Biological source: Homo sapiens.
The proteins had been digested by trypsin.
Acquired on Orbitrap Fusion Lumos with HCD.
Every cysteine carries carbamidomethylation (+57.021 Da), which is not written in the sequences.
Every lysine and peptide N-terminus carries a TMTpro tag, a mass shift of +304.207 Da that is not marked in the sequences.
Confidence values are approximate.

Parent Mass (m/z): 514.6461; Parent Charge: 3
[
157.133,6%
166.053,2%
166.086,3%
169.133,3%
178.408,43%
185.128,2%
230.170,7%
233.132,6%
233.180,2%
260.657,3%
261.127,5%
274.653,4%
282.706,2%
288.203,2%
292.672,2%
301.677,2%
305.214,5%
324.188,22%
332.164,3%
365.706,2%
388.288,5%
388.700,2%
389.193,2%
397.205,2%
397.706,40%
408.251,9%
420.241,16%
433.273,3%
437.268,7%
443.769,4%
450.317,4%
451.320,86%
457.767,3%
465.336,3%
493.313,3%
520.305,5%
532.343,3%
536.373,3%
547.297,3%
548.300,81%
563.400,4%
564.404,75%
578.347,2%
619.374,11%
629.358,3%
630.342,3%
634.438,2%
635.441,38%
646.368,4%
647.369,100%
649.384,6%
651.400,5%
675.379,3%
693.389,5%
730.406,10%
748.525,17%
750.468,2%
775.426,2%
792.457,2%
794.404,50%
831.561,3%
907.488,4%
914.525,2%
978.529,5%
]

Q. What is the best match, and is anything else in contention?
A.
  DQVM(ox)LALK, probability 99%

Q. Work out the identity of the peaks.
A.
b3: 647.369
y1: 451.320
b2: 548.300
y2: 564.404
b4: 794.404
y3: 635.441
y4: 748.525
b1: 420.241
a3: 619.374
b4-64: 730.406
int M(ox)L-28: 233.132
int LA-28: 157.133
intact tag: 305.214
a2: 520.305
int M(ox)L: 261.127
b6: 978.529
b5: 907.488
int M(ox)LA: 332.164
b3-18: 629.358
y5-64: 831.561
parent-64^3+: 493.313
b3-17: 630.342
int LA: 185.128
b6-64: 914.525
y2^2+: 282.706

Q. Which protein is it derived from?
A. Thyroid receptor-interacting protein 11 (TRIP11, Q15643), residues 1547 to 1554.

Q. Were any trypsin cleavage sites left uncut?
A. No missed cleavages.